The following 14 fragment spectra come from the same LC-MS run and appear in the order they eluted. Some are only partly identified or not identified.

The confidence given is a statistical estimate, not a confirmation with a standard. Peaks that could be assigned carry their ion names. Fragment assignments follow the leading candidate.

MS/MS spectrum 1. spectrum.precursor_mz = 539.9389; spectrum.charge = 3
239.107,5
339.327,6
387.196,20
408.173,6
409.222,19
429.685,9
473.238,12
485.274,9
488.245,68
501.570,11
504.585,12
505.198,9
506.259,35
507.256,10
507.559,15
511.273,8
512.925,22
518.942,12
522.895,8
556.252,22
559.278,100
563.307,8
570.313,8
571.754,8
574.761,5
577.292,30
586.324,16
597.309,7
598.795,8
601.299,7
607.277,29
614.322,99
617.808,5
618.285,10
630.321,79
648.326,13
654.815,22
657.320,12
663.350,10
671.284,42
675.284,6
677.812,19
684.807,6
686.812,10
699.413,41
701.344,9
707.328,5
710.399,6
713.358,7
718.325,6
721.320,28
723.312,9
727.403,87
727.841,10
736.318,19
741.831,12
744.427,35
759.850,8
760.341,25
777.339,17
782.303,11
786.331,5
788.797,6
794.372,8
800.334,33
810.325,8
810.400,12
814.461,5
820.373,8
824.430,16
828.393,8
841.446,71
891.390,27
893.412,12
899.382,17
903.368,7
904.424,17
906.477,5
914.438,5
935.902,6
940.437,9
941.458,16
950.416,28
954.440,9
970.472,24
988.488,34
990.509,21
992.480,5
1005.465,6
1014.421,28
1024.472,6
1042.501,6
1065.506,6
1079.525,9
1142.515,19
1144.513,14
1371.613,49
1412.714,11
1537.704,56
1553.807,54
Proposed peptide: no peptide assigned

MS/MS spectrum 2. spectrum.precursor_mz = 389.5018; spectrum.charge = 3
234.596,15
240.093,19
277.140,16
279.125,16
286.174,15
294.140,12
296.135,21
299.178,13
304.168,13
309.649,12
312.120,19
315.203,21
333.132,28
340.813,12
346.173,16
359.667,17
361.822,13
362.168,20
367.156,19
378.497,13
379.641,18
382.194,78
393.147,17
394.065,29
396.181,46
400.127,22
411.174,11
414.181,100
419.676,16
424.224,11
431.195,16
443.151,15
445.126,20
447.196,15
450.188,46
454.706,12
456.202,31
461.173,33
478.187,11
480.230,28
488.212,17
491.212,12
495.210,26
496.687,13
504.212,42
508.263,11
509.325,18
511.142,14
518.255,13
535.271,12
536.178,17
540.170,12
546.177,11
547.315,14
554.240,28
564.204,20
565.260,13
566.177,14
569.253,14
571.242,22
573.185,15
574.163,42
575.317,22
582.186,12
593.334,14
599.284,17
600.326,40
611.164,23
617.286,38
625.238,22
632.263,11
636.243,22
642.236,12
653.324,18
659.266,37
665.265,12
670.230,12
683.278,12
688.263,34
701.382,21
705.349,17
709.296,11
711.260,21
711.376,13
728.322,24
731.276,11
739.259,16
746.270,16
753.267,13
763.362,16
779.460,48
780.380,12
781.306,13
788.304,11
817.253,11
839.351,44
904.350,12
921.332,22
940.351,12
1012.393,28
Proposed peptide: unassigned

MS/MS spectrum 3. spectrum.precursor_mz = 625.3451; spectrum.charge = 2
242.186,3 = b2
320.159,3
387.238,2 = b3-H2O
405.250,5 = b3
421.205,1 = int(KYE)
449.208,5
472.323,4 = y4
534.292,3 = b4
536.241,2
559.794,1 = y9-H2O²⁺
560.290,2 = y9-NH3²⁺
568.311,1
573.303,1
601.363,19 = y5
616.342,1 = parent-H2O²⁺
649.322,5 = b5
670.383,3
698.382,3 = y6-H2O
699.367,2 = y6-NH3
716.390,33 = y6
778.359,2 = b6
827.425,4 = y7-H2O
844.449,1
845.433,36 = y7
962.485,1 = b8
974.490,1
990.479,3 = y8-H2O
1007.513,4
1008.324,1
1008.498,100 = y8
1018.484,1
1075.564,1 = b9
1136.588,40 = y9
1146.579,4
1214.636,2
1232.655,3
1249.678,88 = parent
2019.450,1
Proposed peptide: LKYEN(deam)ELALR
Confidence in the match: almost certain
Elemental formula: C56H92N14O18; Calculated mass: 1248.6714 Da; Order taken from the database: L7-A8

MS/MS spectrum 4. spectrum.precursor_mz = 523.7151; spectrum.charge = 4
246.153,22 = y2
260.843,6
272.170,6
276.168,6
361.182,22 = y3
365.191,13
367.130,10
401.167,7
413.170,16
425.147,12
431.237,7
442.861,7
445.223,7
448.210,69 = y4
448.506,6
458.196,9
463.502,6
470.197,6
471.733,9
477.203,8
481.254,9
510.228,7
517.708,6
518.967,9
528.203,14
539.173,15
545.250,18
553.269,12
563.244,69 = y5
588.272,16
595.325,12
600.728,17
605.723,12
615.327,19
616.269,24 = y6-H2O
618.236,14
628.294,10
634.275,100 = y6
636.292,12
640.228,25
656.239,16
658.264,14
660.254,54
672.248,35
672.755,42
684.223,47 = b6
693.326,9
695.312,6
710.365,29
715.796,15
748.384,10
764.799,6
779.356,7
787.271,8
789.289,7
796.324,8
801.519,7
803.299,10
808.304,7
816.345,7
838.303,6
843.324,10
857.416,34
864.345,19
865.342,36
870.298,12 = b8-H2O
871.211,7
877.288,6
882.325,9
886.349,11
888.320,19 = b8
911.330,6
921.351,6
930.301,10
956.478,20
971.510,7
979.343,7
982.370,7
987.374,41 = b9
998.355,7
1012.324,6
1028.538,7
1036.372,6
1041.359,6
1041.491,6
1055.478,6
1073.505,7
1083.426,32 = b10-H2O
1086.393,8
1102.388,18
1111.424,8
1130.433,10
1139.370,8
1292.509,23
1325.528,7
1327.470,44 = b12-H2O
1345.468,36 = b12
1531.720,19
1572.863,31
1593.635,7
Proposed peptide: GDRSEDFGVNEDLADSDAR with an aluminium ion in place of three protons (+23.958 Da) (unlocalised)
Confidence in the match: highly likely

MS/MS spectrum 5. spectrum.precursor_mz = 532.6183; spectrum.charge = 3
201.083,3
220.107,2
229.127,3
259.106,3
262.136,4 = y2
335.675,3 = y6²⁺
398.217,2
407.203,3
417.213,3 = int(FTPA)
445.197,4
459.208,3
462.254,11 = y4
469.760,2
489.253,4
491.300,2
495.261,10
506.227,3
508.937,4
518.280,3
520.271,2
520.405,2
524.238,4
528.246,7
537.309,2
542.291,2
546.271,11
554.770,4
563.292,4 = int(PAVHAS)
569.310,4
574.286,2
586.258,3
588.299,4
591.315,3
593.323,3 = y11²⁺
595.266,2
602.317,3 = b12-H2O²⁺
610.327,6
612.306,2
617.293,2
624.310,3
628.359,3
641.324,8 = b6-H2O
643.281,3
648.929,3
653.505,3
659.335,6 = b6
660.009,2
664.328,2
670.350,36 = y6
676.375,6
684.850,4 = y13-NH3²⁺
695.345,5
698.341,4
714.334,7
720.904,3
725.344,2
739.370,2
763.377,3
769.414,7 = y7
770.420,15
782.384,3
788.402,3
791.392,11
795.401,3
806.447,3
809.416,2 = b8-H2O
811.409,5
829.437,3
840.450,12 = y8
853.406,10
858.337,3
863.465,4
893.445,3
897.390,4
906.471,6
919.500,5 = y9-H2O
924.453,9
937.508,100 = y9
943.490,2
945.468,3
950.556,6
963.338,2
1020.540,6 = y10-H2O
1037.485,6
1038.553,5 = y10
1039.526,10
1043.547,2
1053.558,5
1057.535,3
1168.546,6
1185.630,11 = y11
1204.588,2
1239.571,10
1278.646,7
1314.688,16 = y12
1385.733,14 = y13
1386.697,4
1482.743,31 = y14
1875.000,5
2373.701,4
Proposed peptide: LPAEFTPAVHASLDK
Confidence in the match: almost certain
Elemental formula: C73H114N18O22; Calculated mass: 1594.8355 Da; Order taken from the database: H10-A11, S12-L13, D14-K15

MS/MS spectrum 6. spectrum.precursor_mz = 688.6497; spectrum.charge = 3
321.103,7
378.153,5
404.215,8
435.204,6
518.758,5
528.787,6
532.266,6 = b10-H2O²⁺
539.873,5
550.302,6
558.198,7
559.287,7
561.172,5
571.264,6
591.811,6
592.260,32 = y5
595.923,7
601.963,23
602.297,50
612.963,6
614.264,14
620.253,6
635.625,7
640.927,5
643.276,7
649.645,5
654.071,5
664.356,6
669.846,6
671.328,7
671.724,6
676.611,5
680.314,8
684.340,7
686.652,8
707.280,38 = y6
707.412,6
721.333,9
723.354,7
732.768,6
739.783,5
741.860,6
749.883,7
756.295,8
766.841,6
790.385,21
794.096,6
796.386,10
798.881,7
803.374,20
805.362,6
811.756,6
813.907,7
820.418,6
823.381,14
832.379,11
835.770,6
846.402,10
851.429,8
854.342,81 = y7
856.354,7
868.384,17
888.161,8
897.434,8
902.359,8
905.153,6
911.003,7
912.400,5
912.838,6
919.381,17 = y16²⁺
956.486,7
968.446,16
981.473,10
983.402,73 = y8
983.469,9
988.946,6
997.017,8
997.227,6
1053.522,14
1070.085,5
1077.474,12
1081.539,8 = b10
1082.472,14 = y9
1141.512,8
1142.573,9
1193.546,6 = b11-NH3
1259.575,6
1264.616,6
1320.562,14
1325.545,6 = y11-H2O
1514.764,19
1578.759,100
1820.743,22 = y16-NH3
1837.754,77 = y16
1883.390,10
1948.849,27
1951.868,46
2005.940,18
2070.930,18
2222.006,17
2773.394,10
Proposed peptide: ILNN(deam)GHAFNVEFDDSQDK
Confidence in the match: about even
Not ruled out: ILNNGHAFN(deam)VEFDDSQDK, less likely; ILN(deam)NGHAFNVEFDDSQDK, less likely

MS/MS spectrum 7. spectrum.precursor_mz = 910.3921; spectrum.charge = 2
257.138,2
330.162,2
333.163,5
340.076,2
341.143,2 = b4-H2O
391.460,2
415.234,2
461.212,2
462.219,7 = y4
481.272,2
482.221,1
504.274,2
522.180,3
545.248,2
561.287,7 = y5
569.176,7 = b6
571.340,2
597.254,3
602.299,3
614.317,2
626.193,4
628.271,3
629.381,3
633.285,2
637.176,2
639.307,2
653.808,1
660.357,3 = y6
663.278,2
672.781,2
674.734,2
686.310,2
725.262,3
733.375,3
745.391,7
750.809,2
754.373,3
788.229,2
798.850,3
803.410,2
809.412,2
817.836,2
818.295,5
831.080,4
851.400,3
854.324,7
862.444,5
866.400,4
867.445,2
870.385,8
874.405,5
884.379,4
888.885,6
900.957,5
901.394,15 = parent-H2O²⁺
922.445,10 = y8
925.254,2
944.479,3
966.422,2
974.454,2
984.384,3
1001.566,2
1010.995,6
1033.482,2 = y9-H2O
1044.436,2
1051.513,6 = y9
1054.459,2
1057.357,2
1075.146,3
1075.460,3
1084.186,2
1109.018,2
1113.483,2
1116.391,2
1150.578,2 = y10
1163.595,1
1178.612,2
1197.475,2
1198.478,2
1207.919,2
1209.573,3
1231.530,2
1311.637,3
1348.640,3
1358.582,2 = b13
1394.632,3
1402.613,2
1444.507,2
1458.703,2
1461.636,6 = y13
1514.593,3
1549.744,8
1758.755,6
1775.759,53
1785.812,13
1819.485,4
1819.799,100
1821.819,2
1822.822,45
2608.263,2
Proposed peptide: SVGDGETVEFDVVEGEK, carrying an aluminium ion in place of three protons (+23.958 Da) at an undetermined site
Confidence in the match: about even

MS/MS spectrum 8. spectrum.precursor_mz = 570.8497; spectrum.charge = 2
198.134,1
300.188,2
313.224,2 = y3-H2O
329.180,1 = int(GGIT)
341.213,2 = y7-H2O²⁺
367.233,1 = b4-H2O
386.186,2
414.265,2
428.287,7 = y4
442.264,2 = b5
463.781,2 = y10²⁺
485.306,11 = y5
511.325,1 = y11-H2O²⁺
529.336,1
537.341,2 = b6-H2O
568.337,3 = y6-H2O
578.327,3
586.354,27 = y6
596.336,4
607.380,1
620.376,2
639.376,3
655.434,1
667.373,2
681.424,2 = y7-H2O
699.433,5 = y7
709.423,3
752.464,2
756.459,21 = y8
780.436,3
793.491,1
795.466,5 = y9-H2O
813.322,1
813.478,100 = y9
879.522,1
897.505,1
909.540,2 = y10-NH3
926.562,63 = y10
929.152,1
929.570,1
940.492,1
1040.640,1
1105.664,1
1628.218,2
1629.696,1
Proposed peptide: TLIGGITGPIAK
Confidence in the match: almost certain
Elemental formula: C52H93N13O15; Calculated mass: 1139.6914 Da; Order taken from the database: T1-L2, P9-K12

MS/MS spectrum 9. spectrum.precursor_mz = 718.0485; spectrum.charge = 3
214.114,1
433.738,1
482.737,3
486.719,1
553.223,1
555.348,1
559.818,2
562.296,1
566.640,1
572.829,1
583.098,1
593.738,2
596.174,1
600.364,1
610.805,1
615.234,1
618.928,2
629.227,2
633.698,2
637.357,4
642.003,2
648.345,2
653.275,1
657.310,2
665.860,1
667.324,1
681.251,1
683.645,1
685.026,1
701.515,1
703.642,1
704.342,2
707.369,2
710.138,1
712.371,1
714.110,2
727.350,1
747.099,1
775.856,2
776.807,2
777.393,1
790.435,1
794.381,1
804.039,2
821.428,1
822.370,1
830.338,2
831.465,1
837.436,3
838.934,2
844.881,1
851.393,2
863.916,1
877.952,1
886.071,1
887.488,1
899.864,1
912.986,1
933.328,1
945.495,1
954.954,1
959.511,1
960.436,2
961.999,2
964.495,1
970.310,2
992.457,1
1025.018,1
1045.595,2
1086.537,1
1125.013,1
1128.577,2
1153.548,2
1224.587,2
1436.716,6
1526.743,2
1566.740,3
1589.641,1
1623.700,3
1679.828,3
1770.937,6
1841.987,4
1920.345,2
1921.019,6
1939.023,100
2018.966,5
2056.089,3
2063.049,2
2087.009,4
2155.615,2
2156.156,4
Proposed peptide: no reliable match

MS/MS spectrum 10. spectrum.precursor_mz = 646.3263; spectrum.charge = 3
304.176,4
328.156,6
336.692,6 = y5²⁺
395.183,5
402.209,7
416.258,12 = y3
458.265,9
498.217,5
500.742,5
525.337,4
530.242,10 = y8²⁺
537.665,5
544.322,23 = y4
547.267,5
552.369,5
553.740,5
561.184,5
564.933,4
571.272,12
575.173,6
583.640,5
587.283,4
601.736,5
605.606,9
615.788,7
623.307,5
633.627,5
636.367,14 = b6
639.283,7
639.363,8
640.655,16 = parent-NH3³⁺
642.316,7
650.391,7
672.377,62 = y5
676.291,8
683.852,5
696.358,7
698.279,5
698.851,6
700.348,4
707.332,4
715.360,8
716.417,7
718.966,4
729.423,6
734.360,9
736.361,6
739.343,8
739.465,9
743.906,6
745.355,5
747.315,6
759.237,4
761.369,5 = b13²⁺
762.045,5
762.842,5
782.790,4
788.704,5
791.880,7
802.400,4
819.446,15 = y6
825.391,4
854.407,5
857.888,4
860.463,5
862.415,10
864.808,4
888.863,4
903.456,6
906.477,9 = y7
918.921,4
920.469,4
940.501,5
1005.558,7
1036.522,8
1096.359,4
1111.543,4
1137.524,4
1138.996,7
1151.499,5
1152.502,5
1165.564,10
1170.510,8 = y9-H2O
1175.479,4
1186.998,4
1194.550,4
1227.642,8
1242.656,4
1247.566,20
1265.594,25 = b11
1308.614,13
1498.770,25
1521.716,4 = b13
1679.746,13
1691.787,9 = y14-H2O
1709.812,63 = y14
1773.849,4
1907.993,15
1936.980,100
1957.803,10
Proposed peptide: KVPDPVLEESFQQLQR with an aluminium ion in place of three protons (+23.958 Da) (unlocalised)
Confidence in the match: highly likely

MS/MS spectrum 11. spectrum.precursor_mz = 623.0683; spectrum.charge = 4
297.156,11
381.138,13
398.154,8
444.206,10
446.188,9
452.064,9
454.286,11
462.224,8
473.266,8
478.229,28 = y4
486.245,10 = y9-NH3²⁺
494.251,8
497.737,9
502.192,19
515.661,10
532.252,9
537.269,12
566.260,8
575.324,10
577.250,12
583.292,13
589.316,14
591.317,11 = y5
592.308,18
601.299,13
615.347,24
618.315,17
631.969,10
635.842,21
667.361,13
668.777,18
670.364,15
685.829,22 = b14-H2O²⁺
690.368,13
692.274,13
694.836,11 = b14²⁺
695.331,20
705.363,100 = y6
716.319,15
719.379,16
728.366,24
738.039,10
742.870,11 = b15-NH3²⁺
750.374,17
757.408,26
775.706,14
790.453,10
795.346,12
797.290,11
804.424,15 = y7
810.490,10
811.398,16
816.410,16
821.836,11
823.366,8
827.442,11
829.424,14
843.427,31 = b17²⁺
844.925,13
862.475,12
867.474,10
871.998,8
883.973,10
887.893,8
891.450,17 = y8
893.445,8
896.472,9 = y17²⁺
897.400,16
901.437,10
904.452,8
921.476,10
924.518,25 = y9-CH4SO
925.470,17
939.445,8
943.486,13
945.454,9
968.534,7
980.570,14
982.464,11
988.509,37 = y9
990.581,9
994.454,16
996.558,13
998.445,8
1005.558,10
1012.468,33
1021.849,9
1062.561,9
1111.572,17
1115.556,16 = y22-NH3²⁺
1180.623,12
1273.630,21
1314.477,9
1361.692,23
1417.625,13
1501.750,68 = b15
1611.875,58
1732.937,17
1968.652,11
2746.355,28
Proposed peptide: LEGPDVSLKGPGVDLPSVNLSM(ox)PK plus an aluminium ion in place of three protons (+23.958 Da), site not determined
Confidence in the match: less likely

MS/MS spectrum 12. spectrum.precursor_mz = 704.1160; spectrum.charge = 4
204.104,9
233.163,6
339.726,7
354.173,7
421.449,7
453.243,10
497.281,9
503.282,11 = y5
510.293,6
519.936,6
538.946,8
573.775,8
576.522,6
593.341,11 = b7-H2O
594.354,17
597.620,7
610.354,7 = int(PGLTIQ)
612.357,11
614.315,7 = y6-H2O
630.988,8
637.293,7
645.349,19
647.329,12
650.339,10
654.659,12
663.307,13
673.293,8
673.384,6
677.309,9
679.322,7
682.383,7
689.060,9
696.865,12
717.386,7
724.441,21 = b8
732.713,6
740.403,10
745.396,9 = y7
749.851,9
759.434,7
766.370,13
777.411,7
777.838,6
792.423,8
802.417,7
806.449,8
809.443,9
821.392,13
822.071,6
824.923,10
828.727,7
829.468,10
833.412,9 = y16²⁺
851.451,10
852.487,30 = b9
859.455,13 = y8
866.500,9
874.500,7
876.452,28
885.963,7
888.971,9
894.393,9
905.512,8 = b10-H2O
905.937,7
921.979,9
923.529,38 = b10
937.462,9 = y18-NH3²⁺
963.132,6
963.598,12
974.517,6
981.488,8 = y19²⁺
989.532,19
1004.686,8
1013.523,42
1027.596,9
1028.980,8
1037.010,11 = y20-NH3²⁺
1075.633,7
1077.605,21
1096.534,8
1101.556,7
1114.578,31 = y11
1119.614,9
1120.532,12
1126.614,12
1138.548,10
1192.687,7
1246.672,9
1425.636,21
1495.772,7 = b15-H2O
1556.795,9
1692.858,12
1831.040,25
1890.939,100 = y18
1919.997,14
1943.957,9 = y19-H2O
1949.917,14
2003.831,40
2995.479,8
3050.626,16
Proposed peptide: GGKPGLTIQAPQLEVSVPSANIEGLEGK with an aluminium ion in place of three protons (+23.958 Da) (unlocalised)
Confidence in the match: about even

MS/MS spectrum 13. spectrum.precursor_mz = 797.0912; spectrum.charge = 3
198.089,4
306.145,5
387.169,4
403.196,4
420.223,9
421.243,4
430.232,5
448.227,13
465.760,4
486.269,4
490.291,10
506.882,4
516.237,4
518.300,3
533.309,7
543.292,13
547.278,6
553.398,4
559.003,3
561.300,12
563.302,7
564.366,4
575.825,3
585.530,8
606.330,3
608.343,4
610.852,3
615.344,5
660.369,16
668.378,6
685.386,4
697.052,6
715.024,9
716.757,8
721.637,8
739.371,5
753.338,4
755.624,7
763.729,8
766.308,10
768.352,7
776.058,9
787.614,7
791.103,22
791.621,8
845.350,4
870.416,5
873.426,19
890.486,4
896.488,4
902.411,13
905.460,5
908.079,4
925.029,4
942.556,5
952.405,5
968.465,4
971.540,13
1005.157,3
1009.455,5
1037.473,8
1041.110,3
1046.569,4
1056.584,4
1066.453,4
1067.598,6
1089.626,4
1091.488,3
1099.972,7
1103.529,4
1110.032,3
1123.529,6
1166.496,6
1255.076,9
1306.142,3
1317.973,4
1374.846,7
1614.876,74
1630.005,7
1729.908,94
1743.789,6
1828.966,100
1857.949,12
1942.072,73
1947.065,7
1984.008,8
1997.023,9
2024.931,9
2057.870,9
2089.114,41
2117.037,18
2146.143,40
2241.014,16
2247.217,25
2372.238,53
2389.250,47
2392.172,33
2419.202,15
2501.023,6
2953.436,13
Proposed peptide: unidentified

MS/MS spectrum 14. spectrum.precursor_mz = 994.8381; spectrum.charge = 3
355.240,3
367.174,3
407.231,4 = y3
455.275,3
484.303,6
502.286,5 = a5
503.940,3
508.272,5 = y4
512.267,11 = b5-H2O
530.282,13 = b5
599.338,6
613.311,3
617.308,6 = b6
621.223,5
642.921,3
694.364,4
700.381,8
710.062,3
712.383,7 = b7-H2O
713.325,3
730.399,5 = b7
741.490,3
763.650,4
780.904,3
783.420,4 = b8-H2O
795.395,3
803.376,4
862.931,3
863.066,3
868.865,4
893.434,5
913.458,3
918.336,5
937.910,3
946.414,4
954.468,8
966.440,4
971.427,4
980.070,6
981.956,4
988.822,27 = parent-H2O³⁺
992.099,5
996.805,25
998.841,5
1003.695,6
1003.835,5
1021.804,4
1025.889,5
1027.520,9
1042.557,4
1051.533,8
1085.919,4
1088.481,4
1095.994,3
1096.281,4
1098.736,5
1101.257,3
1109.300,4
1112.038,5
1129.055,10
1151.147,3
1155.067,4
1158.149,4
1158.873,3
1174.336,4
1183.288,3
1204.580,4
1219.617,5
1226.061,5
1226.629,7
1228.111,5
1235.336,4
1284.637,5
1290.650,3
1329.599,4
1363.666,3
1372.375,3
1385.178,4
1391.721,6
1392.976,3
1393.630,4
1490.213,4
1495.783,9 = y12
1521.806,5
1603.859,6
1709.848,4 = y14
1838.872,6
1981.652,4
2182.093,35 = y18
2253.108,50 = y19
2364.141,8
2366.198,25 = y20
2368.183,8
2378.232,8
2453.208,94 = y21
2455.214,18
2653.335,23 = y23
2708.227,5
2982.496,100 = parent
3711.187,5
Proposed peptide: SLESISLAENTQDVRDDDIFIITYPK
Confidence in the match: highly likely
Elemental formula: C131H208N32O47; Calculated mass: 2981.4870 Da; Order taken from the database: S1-E3, S4-I5, E9-Q12, D13-V14, R15-I22, Y24-K26

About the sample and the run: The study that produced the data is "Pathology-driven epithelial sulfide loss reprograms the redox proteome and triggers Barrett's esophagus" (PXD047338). Organism: Homo sapiens. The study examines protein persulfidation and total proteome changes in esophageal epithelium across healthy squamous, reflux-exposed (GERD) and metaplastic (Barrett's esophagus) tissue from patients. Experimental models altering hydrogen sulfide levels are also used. Experimental condition: material: esophageal biopsy. Proteolytic enzyme: trypsin. These spectra were measured on timsTOF Pro 2.